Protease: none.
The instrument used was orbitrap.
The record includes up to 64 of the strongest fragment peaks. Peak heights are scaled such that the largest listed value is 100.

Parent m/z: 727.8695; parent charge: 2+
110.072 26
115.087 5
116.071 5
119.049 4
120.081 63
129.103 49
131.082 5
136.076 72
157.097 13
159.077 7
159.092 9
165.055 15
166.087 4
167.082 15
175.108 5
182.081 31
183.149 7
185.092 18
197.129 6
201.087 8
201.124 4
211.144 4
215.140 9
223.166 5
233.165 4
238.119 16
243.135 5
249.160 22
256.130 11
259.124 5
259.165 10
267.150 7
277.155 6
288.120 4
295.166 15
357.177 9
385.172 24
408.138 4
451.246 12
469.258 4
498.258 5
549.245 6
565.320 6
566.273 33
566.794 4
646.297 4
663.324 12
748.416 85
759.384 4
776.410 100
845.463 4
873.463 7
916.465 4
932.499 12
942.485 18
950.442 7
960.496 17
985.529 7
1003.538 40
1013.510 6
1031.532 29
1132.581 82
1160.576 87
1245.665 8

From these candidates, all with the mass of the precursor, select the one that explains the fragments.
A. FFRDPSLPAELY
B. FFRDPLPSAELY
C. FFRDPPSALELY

FFRDPLPSAELY (B).

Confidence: 0.99
Peaks accounted for: b6 = 776.410, b10 = 1160.576, a6 = 748.416, a10 = 1132.581, imm. Y = 136.076, imm. F = 120.081, a9 = 1003.538, b4 = 566.273, y1 = 182.081, b9 = 1031.532, PSAE internal = 385.172, PS internal = 185.092, b8-H2O = 942.485, b8 = 960.496, PSA-H2O internal = 238.119, PS-H2O internal = 167.082, y2 = 295.166, PS-CO internal = 157.097, a8 = 932.499, b3 = 451.246, b5 = 663.324, PSA internal = 256.130, EL-CO internal = 215.140, AE internal = 201.087, PL-CO internal = 183.149, b7 = 873.463, SA internal = 159.077, a2 = 267.150, y2-H2O = 277.155, b4-NH3 = 549.245, EL internal = 243.135, SA-CO internal = 131.082, PSAEL internal = 498.258, b5-NH3 = 646.297, SAE internal = 288.120, a7 = 845.463, PL internal = 211.144, b6-NH3 = 759.384